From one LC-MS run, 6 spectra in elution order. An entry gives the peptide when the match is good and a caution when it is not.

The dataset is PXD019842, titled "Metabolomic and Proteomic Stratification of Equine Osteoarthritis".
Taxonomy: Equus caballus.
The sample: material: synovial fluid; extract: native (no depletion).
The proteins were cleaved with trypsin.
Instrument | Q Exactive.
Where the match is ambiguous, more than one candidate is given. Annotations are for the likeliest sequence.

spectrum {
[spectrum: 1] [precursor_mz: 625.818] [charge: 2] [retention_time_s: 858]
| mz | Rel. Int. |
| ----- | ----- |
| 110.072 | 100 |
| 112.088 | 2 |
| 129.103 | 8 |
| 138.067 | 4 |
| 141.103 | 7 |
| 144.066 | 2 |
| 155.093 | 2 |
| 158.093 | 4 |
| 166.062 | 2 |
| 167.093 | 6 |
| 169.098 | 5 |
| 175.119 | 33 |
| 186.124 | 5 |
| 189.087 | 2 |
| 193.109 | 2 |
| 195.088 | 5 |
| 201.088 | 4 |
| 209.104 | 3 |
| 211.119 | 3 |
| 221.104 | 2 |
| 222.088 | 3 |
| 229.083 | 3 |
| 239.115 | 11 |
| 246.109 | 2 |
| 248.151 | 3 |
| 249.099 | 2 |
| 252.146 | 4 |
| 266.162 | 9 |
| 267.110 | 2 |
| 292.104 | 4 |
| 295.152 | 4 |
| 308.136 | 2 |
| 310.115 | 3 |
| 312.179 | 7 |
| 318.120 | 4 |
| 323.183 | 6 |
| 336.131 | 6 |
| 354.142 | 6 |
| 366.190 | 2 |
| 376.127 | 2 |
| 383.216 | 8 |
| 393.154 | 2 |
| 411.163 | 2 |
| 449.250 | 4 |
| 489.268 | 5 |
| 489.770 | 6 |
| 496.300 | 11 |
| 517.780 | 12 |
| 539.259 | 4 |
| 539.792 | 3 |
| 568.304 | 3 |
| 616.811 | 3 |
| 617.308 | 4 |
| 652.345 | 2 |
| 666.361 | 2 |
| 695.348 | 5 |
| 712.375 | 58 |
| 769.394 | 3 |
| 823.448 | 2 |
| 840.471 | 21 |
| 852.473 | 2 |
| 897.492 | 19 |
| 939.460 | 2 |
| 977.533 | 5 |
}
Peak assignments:
175.119: y1 +R
312.179: y2 +H
383.216: y3 +A
496.300: y4 +I
712.375: y6 +SE
840.471: y7 +K
977.533: y8 +H
489.268: y8^2
539.792: y9^2 +T
411.163: b3 +(cam)-DTH
539.259: b4 +K
939.460: b8
158.093: y1-NH3
295.152: y2-NH3
366.190: y3-NH3
695.348: y6-NH3
823.448: y7-NH3
393.154: b3-H2O
246.109: a2
616.811: prec-H2O^2
617.308: prec-NH3^2
209.104: int(AH)
211.119: int(TH-CO)
221.104: int(TH-H2O)
239.115: int(TH)
266.162: int(HK)
110.072: Imm-H
112.088: Imm-R-NH3
489.770: y8^2 isotope
Suggested sequence: (cam)-DTHKSEIAHR (prob. 55%); DTHK(cam)SEIAHR (prob. 5%)
The peaks do not settle the modification site.

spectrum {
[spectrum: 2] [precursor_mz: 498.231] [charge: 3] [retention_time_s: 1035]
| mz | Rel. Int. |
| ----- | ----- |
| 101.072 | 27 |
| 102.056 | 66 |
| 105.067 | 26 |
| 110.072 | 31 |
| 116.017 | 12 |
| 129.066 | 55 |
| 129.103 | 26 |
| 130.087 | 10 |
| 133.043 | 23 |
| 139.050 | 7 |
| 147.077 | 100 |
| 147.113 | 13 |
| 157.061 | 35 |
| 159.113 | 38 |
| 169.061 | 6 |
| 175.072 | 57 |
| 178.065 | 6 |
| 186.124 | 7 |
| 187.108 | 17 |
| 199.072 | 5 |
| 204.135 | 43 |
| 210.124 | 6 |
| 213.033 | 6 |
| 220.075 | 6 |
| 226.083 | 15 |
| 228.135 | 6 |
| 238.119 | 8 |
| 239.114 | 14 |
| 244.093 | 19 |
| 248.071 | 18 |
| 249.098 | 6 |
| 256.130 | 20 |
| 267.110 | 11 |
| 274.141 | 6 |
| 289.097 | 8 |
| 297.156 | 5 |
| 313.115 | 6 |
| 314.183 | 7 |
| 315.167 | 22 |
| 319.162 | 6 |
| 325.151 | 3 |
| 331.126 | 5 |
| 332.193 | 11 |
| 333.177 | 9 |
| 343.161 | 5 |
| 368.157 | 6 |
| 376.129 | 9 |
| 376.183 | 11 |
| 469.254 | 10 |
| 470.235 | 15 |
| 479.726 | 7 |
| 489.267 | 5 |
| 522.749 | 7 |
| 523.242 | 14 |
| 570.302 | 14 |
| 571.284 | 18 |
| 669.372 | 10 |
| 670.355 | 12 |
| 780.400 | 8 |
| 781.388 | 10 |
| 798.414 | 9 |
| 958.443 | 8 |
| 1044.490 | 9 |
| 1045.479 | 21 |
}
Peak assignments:
147.113: y1 +K
204.135: y2 +G
332.193: y3 +Q
469.254: y4 +H
570.302: y5 +T
669.372: y6 +V
798.414: y7 +Q(deam)
958.443: y8 +C(cam)
479.726: y8^2
1045.479: y9 +S
523.242: y9^2
175.072: b2 +SS
129.103: y1-H2O
130.087: y1-NH3
186.124: y2-H2O
187.108: y2-NH3
314.183: y3-H2O
315.167: y3-NH3
780.400: y7-H2O
781.388: y7-NH3
157.061: b2-H2O
244.093: b3-H2O
331.126: b4-H2O
147.077: a2
220.075: int(SC(cam)-CO)
239.114: int(TH)
248.071: int(SC(cam))
256.130: int(SSV-H2O)
274.141: int(SSV)
101.072: Imm-Q
110.072: Imm-H
133.043: Imm-C(cam)
Suggested sequence: SSSSVSC(cam)Q(deam)VTHQGK (prob. 50%); SSSSVSC(cam)QVTHQ(deam)GK (prob. 35%)
The peaks do not settle the modification site.

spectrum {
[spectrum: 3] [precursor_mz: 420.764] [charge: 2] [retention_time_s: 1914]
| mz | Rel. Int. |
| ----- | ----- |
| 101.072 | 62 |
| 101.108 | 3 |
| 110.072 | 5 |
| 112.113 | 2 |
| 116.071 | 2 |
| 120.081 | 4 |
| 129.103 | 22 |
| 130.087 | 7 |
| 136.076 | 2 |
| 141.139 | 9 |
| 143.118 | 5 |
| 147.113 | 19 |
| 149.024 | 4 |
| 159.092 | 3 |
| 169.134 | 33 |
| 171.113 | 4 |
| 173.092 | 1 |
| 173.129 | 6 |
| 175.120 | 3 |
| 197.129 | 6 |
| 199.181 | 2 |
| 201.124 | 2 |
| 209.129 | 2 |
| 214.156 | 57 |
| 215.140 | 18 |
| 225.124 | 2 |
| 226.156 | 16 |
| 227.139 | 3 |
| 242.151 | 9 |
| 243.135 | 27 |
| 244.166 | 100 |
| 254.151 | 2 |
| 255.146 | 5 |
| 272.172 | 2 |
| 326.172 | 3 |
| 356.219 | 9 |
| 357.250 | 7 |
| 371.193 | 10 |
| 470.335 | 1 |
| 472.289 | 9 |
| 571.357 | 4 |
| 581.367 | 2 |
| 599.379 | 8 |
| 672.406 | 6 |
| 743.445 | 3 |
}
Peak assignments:
147.113: y1 +K
244.166: y2 +P
357.250: y3 +L
470.335: y4 +L
599.379: y5 +E
242.151: b2 +(cam)-AL
371.193: b3 +E
129.103: y1-H2O
130.087: y1-NH3
226.156: y2-H2O
227.139: y2-NH3
581.367: y5-H2O
101.072: a1
214.156: a2
215.140: int(LE-CO)
225.124: int(LE-H2O)
243.135: int(LE)
356.219: int(LEL)
101.108: Imm-K
Suggested sequence: (cam)-ALELLPK (prob. 70%)

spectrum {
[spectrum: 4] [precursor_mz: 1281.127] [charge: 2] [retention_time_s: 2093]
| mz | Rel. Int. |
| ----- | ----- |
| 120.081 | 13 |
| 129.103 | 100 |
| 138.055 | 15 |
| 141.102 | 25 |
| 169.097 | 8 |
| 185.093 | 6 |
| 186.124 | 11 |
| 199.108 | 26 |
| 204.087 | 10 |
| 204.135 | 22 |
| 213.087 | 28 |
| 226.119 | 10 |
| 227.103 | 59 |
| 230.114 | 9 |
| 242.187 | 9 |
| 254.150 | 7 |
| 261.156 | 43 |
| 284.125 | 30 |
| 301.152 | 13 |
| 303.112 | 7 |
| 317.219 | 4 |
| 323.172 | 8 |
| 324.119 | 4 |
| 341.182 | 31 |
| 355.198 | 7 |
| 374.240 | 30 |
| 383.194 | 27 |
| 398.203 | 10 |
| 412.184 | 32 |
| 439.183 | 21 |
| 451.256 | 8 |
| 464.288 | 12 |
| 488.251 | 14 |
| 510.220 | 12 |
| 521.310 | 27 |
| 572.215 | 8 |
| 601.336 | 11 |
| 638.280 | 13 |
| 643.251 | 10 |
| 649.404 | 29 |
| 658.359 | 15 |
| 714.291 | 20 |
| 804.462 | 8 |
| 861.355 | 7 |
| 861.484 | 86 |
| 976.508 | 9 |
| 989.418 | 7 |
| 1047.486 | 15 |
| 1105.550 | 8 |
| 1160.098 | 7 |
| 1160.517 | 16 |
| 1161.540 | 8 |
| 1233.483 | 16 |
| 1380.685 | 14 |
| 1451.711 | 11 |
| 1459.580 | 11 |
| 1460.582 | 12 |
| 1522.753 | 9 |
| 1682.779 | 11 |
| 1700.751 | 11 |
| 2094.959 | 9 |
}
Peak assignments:
204.135: y2 +GK
317.219: y3 +L
464.288: y4 +F
649.404: y5 +K(cam)
861.484: y7 +PD
976.508: y8 +D
1105.550: y9 +E
1380.685: y11 +FQ
1451.711: y12 +A
1522.753: y13 +A
1682.779: y14 +C(cam)
1047.486: y18^2
242.187: b2 +LK
1700.751: b15
129.103: y1-H2O
186.124: y2-H2O
451.256: b4-NH3
284.125: int(PDA)
303.112: int(C(cam)AA)
355.198: int(KPE)
398.203: int(PDK(cam))
412.184: int(PDAQ)
439.183: int(PEPD)
510.220: int(PEPDA)
572.215: int(PDAQC(cam))
638.280: int(PEPDAQ)
643.251: int(PDAQC(cam)A)
658.359: int(PDK(cam)FL)
120.081: Imm-F
Suggested sequence: LKPEPDAQC(cam)AAFQEDPDK(cam)FLGK (prob. 40%); LKPEPDAQC(cam)AAFQEDPDKFLGK(cam) (prob. 30%)
The peaks do not settle the modification site.

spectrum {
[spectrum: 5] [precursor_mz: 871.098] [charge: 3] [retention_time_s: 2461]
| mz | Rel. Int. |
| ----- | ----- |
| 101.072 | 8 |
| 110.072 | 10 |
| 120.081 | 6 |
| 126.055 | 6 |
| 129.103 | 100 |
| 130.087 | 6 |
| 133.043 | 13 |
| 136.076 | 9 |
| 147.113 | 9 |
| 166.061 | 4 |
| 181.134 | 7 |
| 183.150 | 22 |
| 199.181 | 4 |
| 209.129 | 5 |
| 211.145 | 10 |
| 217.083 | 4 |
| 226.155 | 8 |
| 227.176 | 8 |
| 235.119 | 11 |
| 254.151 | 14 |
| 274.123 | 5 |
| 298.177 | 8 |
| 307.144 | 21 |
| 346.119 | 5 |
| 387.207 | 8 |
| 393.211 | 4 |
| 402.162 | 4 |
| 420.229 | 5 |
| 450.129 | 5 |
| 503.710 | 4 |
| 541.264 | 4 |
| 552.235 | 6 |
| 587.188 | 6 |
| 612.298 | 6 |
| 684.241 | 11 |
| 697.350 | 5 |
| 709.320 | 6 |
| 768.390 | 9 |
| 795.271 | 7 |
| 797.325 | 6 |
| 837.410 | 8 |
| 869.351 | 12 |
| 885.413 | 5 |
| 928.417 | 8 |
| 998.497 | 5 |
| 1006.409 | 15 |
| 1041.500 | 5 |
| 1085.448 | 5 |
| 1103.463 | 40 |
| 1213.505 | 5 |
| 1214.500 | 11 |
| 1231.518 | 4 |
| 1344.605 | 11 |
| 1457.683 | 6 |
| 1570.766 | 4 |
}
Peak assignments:
147.113: y1 +K
307.144: y2 +C(cam)
420.229: y3 +L
709.320: y6 +SSD
869.351: y7 +C(cam)
1006.409: y8 +H
503.710: y8^2
1103.463: y9 +P
552.235: y9^2
1231.518: y10 +Q
1344.605: y11 +I
1457.683: y12 +L
1570.766: y13 +L
254.151: b2 +(cam)-VP
697.350: b6
768.390: b7 +A
928.417: b8 +C(cam)
1041.500: b9 +L
130.087: y1-NH3
1085.448: y9-H2O
1213.505: y10-H2O
1214.500: y10-NH3
129.103: a1
226.155: a2
183.150: int(PL-CO)
199.181: int(LL-CO)
211.145: int(PL)
217.083: int(SE)
227.176: int(LL)
235.119: int(PH)
274.123: int(C(cam)L)
298.177: int(PLS)
346.119: int(NAC(cam))
387.207: int(C(cam)LL)
402.162: int(SENA)
450.129: int(C(cam)SSD)
541.264: int(PLSEN)
612.298: int(PLSENA)
684.241: int(PHC(cam)SSD)
101.072: Imm-Q
110.072: Imm-H
133.043: Imm-C(cam)
Suggested sequence: (cam)-VPLSENAC(cam)LLLIQPHC(cam)SSDLC(cam)K (prob. 70%)

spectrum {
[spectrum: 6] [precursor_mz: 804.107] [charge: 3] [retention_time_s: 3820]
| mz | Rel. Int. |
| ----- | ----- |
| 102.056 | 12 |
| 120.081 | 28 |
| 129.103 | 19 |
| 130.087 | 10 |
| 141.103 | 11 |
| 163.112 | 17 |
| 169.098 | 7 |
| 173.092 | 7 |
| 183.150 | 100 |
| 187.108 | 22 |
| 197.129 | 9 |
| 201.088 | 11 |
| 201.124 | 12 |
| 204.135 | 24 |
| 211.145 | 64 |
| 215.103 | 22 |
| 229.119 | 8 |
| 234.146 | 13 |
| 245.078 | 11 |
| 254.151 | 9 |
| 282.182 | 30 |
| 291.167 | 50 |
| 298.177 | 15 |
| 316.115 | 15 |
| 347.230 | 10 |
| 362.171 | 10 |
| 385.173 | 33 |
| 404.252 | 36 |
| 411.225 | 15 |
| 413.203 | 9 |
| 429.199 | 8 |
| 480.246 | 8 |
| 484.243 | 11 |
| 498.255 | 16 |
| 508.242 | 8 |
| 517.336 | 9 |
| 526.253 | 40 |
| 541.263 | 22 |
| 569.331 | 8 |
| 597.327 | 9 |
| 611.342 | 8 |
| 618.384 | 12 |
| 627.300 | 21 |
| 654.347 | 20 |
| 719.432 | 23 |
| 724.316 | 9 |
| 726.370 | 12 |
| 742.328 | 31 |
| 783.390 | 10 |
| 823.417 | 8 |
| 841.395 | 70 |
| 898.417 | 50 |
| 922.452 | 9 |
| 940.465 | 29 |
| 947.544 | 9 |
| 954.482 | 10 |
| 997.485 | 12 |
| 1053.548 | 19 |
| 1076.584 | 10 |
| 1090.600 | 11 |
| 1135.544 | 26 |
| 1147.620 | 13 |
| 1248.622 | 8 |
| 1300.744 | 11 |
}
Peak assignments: -
Suggested sequence: unknown